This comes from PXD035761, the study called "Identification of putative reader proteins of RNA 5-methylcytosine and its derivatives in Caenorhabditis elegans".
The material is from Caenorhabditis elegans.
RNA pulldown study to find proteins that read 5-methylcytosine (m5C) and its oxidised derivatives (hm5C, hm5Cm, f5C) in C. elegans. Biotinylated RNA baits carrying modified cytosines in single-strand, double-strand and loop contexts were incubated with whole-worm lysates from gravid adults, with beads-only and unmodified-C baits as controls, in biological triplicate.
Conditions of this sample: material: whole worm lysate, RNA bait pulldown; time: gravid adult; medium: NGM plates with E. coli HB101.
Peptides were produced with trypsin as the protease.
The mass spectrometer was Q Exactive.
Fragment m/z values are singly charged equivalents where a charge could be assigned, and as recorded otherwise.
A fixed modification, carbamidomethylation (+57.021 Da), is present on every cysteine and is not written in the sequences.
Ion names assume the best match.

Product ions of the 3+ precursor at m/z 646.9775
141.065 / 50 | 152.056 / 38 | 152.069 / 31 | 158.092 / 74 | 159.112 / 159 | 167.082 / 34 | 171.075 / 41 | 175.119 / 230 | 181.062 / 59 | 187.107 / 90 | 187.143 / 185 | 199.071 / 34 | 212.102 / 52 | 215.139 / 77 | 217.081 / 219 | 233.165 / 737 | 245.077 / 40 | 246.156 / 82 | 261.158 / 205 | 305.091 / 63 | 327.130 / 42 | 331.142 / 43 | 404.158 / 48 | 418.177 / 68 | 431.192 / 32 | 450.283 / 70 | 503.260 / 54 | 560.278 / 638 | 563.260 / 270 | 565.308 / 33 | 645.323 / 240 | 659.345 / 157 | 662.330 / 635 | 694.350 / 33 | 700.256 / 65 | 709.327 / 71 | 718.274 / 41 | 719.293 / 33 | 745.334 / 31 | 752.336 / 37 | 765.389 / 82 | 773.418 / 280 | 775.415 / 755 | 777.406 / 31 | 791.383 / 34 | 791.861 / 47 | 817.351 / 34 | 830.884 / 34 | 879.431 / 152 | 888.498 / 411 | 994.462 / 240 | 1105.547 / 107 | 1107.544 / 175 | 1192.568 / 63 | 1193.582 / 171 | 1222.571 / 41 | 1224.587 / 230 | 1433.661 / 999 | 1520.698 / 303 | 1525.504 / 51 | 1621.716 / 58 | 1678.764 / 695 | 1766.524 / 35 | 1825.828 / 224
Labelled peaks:
| m/z | ion |
|---|---|
| 1433.661 | y12 |
| 233.165 | a2 |
| 1678.764 | y15 |
| 1520.698 | y13 |
| 994.462 | y8 |
| 1825.828 | y16 |
| 261.158 | b2 |
| 1107.544 | y9 |
| 879.431 | y7 |
| 765.389 | y6 |
| 450.283 | y3 |
| 327.130 | internal PND |
| 1222.571 | y10 |
| 752.336 | y13-NH3++ |
| 830.884 | y15-H2O++ |
| 694.350 | y5 |
| 565.308 | y4 |
Peptide call: IFGTSPNDIDNAEDRFK
Reliability: 0.99
Runners-up: n/a
Formula: C84H127N23O30 | Mass error: -0.6 ppm | Share of listed intensity explained: 39% | Protein match: Multifunctional protein pyr-1 (pyr-1, Q18990) | Location: 1036-1052 | Taxon: Caenorhabditis elegans | Neutral mass: 1937.911 Da